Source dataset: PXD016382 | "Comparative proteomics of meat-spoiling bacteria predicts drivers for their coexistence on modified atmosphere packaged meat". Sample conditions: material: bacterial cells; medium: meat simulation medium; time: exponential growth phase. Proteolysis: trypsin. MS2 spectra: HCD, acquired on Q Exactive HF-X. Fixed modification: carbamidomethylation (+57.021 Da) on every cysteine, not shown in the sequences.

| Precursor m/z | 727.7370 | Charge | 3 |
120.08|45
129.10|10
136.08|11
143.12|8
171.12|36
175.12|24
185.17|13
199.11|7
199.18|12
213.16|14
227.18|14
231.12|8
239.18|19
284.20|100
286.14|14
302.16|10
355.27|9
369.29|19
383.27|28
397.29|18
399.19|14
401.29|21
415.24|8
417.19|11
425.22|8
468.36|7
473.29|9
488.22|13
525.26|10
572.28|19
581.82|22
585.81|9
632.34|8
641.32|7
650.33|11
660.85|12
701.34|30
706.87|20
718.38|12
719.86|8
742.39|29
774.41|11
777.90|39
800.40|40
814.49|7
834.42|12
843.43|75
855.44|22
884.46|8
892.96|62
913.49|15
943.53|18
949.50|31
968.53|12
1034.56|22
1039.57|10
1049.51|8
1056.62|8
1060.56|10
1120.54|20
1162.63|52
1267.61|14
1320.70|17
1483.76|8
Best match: IGLLVMAYGTPYKEEDILR
Confidence in the match: firm
Calculated monoisotopic mass: 2180.1551 Da; Mass error: +15.6 ppm; Matched intensity: 62%; Protein's organism: Brochothrix thermosphacta; Measured neutral mass: 2180.189 Da
Assigned peaks:
284.20 → b3
843.43 → y14²⁺
892.96 → y15²⁺
1162.63 → y9
777.90 → y13²⁺
171.12 → b2
949.50 → y16²⁺
742.39 → y12²⁺
383.27 → internal GLLV
175.12 → y1
1034.56 → y18²⁺
581.82 → y9²⁺
401.29 → y3
369.29 → a4
397.29 → b4
1320.70 → y11
227.18 → internal LL
213.16 → internal LV
185.17 → internal LV-CO
660.85 → y11²⁺
199.18 → internal LL-CO
834.42 → y14-H2O²⁺
774.41 → y6
136.08 → imm(Y)
302.16 → internal VMA
1483.76 → y12
632.34 → y10²⁺
415.24 → internal LVMA
231.12 → internal VM
143.12 → a2
884.46 → y15-NH3²⁺
199.11 → internal TP
Looks chimeric with: SELHPEINEAFIVEFYSR (3+), giving y3 425.22, y5 701.34, y6 800.40, y7 913.49, b9 1049.51, y8 1060.56, b10 1120.54, b11 1267.61